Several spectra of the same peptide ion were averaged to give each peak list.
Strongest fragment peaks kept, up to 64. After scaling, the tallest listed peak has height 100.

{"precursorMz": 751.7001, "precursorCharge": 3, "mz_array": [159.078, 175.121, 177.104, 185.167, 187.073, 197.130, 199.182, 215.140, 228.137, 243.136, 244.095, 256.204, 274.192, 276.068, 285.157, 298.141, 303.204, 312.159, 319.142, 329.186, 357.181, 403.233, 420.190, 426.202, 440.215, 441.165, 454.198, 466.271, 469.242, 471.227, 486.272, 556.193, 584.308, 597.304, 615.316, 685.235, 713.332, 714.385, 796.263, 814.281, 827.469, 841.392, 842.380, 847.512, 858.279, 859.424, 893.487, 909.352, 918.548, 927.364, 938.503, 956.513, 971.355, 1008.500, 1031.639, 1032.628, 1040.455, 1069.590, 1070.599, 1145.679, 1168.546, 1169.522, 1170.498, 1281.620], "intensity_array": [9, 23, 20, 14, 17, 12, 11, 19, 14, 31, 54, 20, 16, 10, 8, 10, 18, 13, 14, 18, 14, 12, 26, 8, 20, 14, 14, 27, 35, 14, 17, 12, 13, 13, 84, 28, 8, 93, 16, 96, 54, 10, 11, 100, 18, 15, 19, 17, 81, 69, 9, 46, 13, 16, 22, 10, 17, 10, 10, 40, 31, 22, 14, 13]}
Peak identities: 177.104 a1, 303.204 y3, 319.142 b2, 420.190 b3, 466.271 y4, 713.332 b6-H2O, 841.392 b7-H2O, 842.380 b7-NH3, 859.424 b7, 893.487 y8, 1008.500 y9, 1168.546 y10, 1281.620 y11
Match: [Carbamidomethyl]-FNTPVDQLLC[Carbamidomethyl]DGEQIYGVK (90%)
Calculated mass: 2252.0783 Da
Protein: D-amino acid dehydrogenase (dadA, P0A6J5)
Protein positions: 220-238
Residues whose order the peaks leave open: F1-N2, P4-Q7, G12-I15, G17-K19

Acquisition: The sample under study is from Escherichia coli. Tandem mass spectra were obtained by HCD.